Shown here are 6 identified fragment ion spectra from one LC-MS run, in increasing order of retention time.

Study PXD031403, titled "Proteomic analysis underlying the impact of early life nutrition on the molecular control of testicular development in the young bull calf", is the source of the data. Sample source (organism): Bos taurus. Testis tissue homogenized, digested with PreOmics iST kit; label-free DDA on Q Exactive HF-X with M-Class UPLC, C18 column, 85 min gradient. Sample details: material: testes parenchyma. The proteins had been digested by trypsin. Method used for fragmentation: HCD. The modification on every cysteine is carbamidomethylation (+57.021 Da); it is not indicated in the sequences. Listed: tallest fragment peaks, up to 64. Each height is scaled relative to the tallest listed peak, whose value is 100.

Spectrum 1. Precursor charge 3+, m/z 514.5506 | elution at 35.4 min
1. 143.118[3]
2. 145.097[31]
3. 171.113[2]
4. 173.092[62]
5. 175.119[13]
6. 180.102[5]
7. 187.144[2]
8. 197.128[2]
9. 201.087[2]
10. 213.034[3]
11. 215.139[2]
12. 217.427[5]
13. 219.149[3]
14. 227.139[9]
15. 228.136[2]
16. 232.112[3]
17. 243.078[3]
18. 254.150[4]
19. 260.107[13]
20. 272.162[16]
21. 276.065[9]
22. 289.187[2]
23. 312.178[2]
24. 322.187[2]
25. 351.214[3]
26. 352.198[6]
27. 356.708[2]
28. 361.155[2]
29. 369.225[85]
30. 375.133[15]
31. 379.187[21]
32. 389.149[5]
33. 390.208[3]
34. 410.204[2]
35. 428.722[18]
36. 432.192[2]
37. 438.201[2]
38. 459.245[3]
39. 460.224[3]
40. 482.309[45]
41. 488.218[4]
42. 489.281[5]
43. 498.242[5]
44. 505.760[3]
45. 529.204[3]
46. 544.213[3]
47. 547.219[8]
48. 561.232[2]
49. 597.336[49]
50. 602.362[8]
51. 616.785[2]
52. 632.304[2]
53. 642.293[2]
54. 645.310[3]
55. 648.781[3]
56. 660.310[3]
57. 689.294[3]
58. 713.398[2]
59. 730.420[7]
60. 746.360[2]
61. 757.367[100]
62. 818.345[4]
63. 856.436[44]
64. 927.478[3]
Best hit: LM[+15.9949]ADNYEDDHFR
Reliability: highly likely
Observed mass: 1540.630 Da
Residues the ladder does not order: L1-N5
Matched peaks: 175.12 y1, 322.19 y2, 459.25 y3, 689.29 y5, 818.35 y6, 561.23 b5, 197.13 b2-CH4SO
Likely interfering peptide: TAVCDIPPR (2+), giving 173.09 b2, 272.16 b3, 369.23 y3, 432.19 b4, 482.31 y4, 547.22 b5, 597.34 y5, 757.37 y6, 856.44 y7

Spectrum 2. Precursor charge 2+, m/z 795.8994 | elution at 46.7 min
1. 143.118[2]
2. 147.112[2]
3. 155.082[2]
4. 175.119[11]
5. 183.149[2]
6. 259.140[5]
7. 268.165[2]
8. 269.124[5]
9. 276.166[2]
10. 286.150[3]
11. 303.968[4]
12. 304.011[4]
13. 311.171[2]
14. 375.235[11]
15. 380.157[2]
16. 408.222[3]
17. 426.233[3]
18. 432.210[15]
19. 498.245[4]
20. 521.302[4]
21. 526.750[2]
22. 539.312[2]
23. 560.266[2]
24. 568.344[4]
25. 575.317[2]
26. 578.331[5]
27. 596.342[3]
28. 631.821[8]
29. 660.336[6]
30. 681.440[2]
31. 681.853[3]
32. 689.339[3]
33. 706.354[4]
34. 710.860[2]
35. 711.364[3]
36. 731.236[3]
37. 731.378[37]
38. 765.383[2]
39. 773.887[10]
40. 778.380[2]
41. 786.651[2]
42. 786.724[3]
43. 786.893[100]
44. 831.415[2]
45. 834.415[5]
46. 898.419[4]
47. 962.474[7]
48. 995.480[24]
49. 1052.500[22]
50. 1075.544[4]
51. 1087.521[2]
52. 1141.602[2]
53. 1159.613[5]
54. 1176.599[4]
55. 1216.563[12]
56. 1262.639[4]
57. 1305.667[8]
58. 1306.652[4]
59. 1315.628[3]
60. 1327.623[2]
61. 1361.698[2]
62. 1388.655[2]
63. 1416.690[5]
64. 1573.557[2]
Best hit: ERETLQQMAEVTR
Reliability: almost certain
Observed mass: 1589.784 Da
Residues the ladder does not order: none
Matched peaks: 175.12 y1, 276.17 y2, 375.24 y3, 575.32 y5, 706.35 y6, 834.42 y7, 962.47 y8, 1075.54 y9, 1176.60 y10, 731.38 y12++, 286.15 b2, 1087.52 b9, 1216.56 b10, 1315.63 b11, 1416.69 b12, 259.14 y2-NH3, 689.34 y6-NH3, 269.12 b2-NH3, 786.89 precursor-H2O++

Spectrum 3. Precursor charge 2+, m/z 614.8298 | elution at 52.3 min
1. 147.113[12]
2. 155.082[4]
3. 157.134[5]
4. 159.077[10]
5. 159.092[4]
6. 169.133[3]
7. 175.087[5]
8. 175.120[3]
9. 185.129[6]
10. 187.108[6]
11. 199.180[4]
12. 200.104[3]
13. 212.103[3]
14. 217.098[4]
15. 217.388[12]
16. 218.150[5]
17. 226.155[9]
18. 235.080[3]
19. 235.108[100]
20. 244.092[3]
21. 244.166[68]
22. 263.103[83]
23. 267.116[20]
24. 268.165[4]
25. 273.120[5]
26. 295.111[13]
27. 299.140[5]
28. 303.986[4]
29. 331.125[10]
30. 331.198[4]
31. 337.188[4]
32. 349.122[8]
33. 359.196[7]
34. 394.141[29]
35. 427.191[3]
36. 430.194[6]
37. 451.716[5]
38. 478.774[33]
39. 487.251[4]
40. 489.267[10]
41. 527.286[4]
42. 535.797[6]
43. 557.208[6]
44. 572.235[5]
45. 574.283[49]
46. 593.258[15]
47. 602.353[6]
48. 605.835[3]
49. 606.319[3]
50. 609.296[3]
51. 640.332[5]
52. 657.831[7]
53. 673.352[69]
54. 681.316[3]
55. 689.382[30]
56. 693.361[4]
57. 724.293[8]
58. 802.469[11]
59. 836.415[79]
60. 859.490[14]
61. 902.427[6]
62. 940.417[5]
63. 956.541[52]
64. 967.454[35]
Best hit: SANPGISIGDVAK
Reliability: almost certain
Observed mass: 1227.645 Da
Residues the ladder does not order: S1-A2, G9-V11
Matched peaks: 147.11 y1, 218.15 y2, 489.27 y5, 602.35 y6, 689.38 y7, 802.47 y8, 859.49 y9, 956.54 y10, 478.77 y10++, 535.80 y11++, 159.08 b2, 273.12 b3, 427.19 b5, 527.29 y11-NH3++, 609.30 b7-H2O, 606.32 precursor-NH3++, 268.17 int PGI

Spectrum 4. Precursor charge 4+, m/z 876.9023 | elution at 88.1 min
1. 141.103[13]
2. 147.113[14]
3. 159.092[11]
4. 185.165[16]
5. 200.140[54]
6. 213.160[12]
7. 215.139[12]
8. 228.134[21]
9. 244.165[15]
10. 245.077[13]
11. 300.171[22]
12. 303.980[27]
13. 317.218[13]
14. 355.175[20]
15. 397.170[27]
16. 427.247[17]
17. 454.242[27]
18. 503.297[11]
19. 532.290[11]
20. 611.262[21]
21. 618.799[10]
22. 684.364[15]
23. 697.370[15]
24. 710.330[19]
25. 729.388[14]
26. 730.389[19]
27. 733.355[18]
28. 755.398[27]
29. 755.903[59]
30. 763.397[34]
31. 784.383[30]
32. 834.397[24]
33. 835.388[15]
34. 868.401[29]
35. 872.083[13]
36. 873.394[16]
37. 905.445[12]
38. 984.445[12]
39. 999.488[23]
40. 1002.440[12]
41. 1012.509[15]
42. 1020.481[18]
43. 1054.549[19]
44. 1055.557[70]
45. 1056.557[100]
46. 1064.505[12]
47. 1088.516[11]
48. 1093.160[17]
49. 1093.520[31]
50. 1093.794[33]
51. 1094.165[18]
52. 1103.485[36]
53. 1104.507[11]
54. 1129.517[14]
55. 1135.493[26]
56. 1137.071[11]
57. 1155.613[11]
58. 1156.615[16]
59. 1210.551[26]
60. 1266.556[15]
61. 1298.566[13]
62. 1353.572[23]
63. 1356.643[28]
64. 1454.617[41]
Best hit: NLSQILSDREEIAHNM[+15.9949]QCTLDDATDDWGIK
Reliability: highly likely
Observed mass: 3503.580 Da
Residues the ladder does not order: N1-L2, S3-E10, E11-L20, G28-I29
Matched peaks: 147.11 y1, 317.22 y3, 503.30 y4, 733.36 y6, 834.40 y7, 905.45 y8, 1020.48 y9, 1135.49 y10, 1093.16 y28+++, 228.13 b2, 1156.62 b10, 1002.44 y9-H2O, 200.14 a2, 159.09 imm. W

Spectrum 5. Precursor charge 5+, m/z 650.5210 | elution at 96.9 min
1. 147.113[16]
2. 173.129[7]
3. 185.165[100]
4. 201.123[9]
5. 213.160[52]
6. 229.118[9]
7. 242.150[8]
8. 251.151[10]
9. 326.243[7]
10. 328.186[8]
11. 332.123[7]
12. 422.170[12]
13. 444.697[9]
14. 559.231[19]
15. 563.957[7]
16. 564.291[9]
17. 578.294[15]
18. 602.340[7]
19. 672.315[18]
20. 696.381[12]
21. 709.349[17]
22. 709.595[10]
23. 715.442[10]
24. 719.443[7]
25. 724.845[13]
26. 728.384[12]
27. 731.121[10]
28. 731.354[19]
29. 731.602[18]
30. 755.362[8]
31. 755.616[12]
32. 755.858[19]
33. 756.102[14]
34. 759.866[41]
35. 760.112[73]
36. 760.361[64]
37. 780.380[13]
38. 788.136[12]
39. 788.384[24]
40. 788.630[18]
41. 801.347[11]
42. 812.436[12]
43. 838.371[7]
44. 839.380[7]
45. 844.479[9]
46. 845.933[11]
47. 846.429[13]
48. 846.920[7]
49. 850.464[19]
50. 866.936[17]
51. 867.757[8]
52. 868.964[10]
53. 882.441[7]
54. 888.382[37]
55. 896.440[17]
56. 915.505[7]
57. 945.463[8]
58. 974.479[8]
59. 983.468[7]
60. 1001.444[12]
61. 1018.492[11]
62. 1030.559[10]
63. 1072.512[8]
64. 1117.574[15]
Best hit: VLDSFSNGMKHLDDLKGTFAALSELHCDK
Reliability: highly likely
Observed mass: 3247.569 Da
Residues the ladder does not order: V1-L2, S6-D14, L15-K16, G17-A20, A21-L22, C27-D28
Matched peaks: 147.11 y1, 422.17 y3, 559.23 y4, 672.32 y5, 801.35 y6, 888.38 y7, 444.70 y7++, 1072.51 y9, 724.85 y13++, 563.96 y15+++, 896.44 y24+++, 945.46 y25+++, 974.48 y26+++, 213.16 b2, 328.19 b3, 983.47 y8-H2O, 780.38 y14-NH3++, 185.17 a2, 564.29 y15+++ isotope

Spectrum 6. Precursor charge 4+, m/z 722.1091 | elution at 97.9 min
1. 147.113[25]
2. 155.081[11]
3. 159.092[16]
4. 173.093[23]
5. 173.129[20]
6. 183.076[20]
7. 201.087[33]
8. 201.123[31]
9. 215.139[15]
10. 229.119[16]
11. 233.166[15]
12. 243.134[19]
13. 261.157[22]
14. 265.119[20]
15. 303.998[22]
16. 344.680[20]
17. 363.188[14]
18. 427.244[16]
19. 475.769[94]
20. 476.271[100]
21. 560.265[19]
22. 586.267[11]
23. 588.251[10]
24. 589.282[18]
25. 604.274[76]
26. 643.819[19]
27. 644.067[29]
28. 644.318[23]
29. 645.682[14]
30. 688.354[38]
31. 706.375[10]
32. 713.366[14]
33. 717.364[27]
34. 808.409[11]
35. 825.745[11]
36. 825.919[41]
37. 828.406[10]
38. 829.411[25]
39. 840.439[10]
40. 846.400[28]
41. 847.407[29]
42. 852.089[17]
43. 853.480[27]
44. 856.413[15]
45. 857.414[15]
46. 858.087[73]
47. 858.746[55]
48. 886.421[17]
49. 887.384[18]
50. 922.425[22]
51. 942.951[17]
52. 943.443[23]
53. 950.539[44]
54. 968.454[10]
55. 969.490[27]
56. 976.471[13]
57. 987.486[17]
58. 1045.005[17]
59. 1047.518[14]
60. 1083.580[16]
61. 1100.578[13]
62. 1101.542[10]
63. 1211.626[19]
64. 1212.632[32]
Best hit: EALPSWLHWDPQSHTLEGLPLDTDK
Reliability: almost certain
Observed mass: 2884.407 Da
Residues the ladder does not order: E1-A2, S5-W6, P11-Q12, S13-T15, E17-L19, P20-D22, T23-D24
Matched peaks: 147.11 y1, 363.19 y3, 688.35 y6, 344.68 y6++, 987.49 y9, 1100.58 y10, 713.37 y13++, 825.92 y15++, 589.28 y16+++, 976.47 y17++, 1045.01 y18++, 1101.54 y19++, 825.75 y21+++, 858.09 y22+++, 643.82 y22++++, 201.09 b2, 840.44 y8-H2O, 969.49 y9-H2O, 183.08 b2-H2O, 173.09 a2, 159.09 imm. W, 644.07 y22++++ isotope, 644.32 y22++++ 2nd isotope